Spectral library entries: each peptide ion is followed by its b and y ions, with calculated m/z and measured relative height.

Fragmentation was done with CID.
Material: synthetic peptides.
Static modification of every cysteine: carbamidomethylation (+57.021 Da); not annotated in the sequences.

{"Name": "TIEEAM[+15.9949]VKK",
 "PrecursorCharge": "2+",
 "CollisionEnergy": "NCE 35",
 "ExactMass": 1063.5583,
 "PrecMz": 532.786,
 "peaks": {"215.139": [22, "b2"],"275.208": [4, "y2"],"344.182": [4, "b3"],"361.199": [1, "y6(2+)"],"374.276": [3, "y3"],"425.721": [30, "y7(2+)"],"459.734": [12, "b8(2+)"],"473.224": [4, "b4"],"482.263": [12, "y8(2+)"],"521.312": [7, "y4"],"544.261": [1, "b5"],"592.349": [14, "y5"],"691.297": [4, "b6"],"721.391": [22, "y6"],"790.365": [10, "b7"],"850.434": [100, "y7"],"918.460": [12, "b8"]}}

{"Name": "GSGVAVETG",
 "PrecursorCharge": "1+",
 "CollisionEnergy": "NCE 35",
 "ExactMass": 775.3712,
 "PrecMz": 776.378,
 "peaks": {"301.151": [1, "b4"],"306.130": [2, "y3"],"372.188": [12, "b5"],"405.198": [6, "y4"],"471.256": [64, "b6"],"476.235": [10, "y5"],"575.304": [2, "y6"],"600.299": [67, "b7"],"632.325": [7, "y7"],"701.346": [100, "b8"]}}

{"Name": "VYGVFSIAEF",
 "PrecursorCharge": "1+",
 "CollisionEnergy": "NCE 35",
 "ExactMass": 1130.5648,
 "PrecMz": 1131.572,
 "peaks": {"320.160": [2, "b3"],"366.166": [2, "y3"],"419.229": [6, "b4"],"479.250": [1, "y4"],"566.297": [21, "b5"],"653.329": [6, "b6"],"713.350": [18, "y6"],"766.413": [64, "b7"],"812.419": [2, "y7"],"837.451": [27, "b8"],"869.440": [9, "y8"],"966.493": [100, "b9"],"1032.504": [1, "y9"]}}

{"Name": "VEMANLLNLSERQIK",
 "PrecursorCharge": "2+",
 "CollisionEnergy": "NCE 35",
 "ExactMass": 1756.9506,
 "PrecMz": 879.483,
 "peaks": {"260.197": [1, "y2"],"360.159": [7, "b3"],"388.255": [3, "y3"],"431.196": [3, "b4"],"494.283": [3, "y8(2+)"],"544.357": [36, "y4"],"545.239": [15, "b5"],"550.825": [2, "y9(2+)"],"607.367": [5, "y10(2+)"],"658.323": [16, "b6"],"664.388": [11, "y11(2+)"],"673.399": [15, "y5"],"685.858": [9, "b12(2+)"],"699.907": [29, "y12(2+)"],"749.888": [18, "b13(2+)"],"760.431": [60, "y6"],"765.427": [100, "y13(2+)"],"771.407": [10, "b7"],"806.430": [6, "b14(2+)"],"829.948": [10, "y14(2+)"],"873.515": [6, "y7"],"885.450": [3, "b8"],"987.558": [91, "y8"],"998.534": [17, "b9"],"1085.566": [6, "b10"],"1100.642": [83, "y9"],"1213.726": [24, "y10"],"1214.609": [15, "b11"],"1327.769": [22, "y11"],"1370.710": [13, "b12"],"1398.806": [9, "y12"],"1498.768": [16, "b13"],"1529.847": [5, "y13"],"1611.852": [23, "b14"]}}

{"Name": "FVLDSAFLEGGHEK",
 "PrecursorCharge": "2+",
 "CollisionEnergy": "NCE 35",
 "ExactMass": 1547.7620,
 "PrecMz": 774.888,
 "peaks": {"247.144": [10, "b2"],"276.155": [3, "y2"],"360.228": [4, "b3"],"413.214": [5, "y3"],"470.236": [7, "y4"],"475.255": [12, "b4"],"494.248": [3, "y9(2+)"],"527.257": [51, "y5"],"537.764": [10, "y10(2+)"],"562.287": [5, "b5"],"595.278": [11, "y11(2+)"],"633.324": [10, "b6"],"651.820": [100, "y12(2+)"],"656.300": [47, "y6"],"701.836": [11, "b13(2+)"],"769.384": [8, "y7"],"780.393": [3, "b7"],"893.477": [7, "b8"],"916.452": [77, "y8"],"987.489": [34, "y9"],"1022.519": [8, "b9"],"1074.521": [44, "y10"],"1079.541": [3, "b10"],"1136.562": [2, "b11"],"1189.548": [43, "y11"],"1273.621": [9, "b12"],"1302.632": [44, "y12"],"1402.664": [8, "b13"]}}

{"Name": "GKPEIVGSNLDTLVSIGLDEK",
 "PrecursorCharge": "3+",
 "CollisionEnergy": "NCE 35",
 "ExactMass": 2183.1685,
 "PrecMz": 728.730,
 "peaks": {"276.155": [7, "y2"],"312.689": [2, "b6(2+)"],"341.200": [1, "b7(2+)"],"391.182": [19, "y3"],"412.219": [1, "b4"],"430.740": [2, "y8(2+)"],"441.738": [1, "b9(2+)"],"487.282": [5, "y9(2+)"],"498.280": [3, "b10(2+)"],"504.266": [30, "y4"],"525.303": [13, "b5"],"537.806": [3, "y10(2+)"],"555.793": [14, "b11(2+)"],"561.288": [86, "y5"],"595.319": [1, "y11(2+)"],"606.317": [11, "b12(2+)"],"624.372": [12, "b6"],"662.859": [51, "b13(2+)"],"674.372": [42, "y6"],"681.393": [3, "b7"],"712.393": [42, "b14(2+)"],"755.909": [11, "b15(2+)"],"761.404": [100, "y7"],"768.425": [4, "b8"],"780.909": [2, "y15(2+)"],"812.451": [29, "b16(2+)"],"830.444": [2, "y16(2+)"],"840.962": [24, "b17(2+)"],"860.472": [99, "y8"],"882.468": [6, "b9"],"897.504": [16, "b18(2+)"],"951.507": [1, "y18(2+)"],"955.017": [21, "b19(2+)"],"973.556": [13, "y9"],"995.552": [4, "b10"],"1000.033": [13, "y19(2+)"],"1019.539": [14, "b20(2+)"],"1074.604": [7, "y10"],"1110.579": [6, "b11"],"1189.631": [6, "y11"],"1211.627": [3, "b12"],"1324.711": [3, "b13"]}}

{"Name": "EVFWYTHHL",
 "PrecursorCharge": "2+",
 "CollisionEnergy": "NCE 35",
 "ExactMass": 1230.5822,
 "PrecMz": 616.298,
 "peaks": {"229.118": [17, "b2"],"269.161": [14, "y2"],"376.187": [14, "b3"],"406.220": [15, "y3"],"428.709": [14, "y6(2+)"],"502.243": [95, "y7(2+)"],"507.267": [39, "y4"],"550.751": [36, "b8(2+)"],"551.777": [28, "y8(2+)"],"562.266": [12, "b4"],"670.331": [100, "y5"],"725.329": [8, "b5"],"826.377": [2, "b6"],"856.410": [53, "y6"],"963.436": [3, "b7"],"1003.478": [40, "y7"],"1100.495": [4, "b8"]}}

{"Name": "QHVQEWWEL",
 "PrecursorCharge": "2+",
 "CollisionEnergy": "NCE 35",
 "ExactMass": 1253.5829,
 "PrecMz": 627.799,
 "peaks": {"261.145": [7, "y2"],"266.125": [2, "b2"],"365.193": [4, "b3"],"447.224": [23, "y3"],"493.252": [8, "b4"],"497.730": [18, "b7(2+)"],"562.251": [100, "b8(2+)"],"563.769": [2, "y8(2+)"],"762.346": [4, "y5"],"808.374": [39, "b6"],"890.404": [2, "y6"],"994.453": [34, "b7"],"1123.496": [6, "b8"]}}

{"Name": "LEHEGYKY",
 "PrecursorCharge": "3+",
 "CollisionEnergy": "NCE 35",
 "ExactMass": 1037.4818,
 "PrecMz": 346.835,
 "peaks": {"182.081": [11, "y1"],"190.600": [2, "b3(2+)"],"243.134": [3, "b2"],"255.121": [4, "b4(2+)"],"310.176": [5, "y2"],"330.155": [1, "y5(2+)"],"380.193": [9, "b3"],"398.685": [20, "y6(2+)"],"429.211": [3, "b7(2+)"],"463.206": [100, "y7(2+)"],"473.239": [2, "y3"],"530.261": [6, "y4"],"659.304": [4, "y5"],"729.320": [2, "b6"]}}

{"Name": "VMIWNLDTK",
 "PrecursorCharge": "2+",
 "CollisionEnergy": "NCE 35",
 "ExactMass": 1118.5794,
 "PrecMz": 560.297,
 "peaks": {"231.116": [30, "b2"],"248.160": [7, "y2"],"344.200": [9, "b3"],"363.187": [6, "y3"],"445.243": [23, "y7(2+)"],"476.271": [4, "y4"],"510.763": [5, "y8(2+)"],"530.280": [6, "b4"],"590.314": [15, "y5"],"644.323": [2, "b5"],"757.407": [3, "b6"],"776.394": [57, "y6"],"872.433": [11, "b7"],"889.478": [100, "y7"],"973.481": [2, "b8"],"1020.518": [4, "y8"]}}

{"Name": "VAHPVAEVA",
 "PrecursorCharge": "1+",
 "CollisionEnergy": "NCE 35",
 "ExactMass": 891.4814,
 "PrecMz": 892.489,
 "peaks": {"308.172": [4, "b3"],"405.224": [1, "b4"],"504.293": [8, "b5"],"575.330": [11, "b6"],"585.324": [31, "y6"],"704.373": [52, "b7"],"722.383": [17, "y7"],"803.441": [100, "b8"]}}

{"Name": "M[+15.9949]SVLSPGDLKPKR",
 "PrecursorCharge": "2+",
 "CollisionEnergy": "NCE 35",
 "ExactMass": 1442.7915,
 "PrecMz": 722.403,
 "peaks": {"235.075": [8, "b2"],"303.214": [1, "y2"],"334.143": [26, "b3"],"400.267": [32, "y3"],"407.251": [2, "y7(2+)"],"447.227": [6, "b4"],"455.777": [5, "y8(2+)"],"499.293": [9, "y9(2+)"],"522.773": [2, "b10(2+)"],"528.362": [10, "y4"],"534.259": [11, "b5"],"555.835": [8, "y10(2+)"],"571.300": [2, "b11(2+)"],"605.369": [18, "y11(2+)"],"631.312": [7, "b6"],"635.347": [3, "b12(2+)"],"641.446": [54, "y5"],"648.885": [4, "y12(2+)"],"688.333": [2, "b7"],"756.473": [3, "y6"],"803.360": [18, "b8"],"813.494": [6, "y7"],"910.547": [100, "y8"],"916.444": [11, "b9"],"997.579": [59, "y9"],"1044.539": [9, "b10"],"1110.663": [32, "y10"],"1209.731": [3, "y11"],"1269.687": [14, "b12"],"1296.763": [2, "y12"]}}

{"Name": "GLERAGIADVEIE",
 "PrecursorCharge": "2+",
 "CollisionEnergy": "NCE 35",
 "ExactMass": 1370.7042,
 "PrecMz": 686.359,
 "peaks": {"261.145": [9, "y2"],"300.155": [1, "b3"],"390.187": [4, "y3"],"442.235": [3, "b9(2+)"],"456.257": [3, "b4"],"489.255": [5, "y4"],"491.769": [5, "b10(2+)"],"527.294": [5, "b5"],"536.785": [1, "y10(2+)"],"556.291": [31, "b11(2+)"],"584.315": [4, "b6"],"601.307": [5, "y11(2+)"],"604.282": [13, "y5"],"612.833": [100, "b12(2+)"],"657.849": [8, "y12(2+)"],"675.320": [4, "y6"],"697.399": [15, "b7"],"768.436": [12, "b8"],"788.404": [1, "y7"],"845.425": [2, "y8"],"883.463": [15, "b9"],"916.462": [2, "y9"],"982.532": [28, "b10"],"1072.563": [1, "y10"],"1111.574": [46, "b11"],"1224.658": [5, "b12"]}}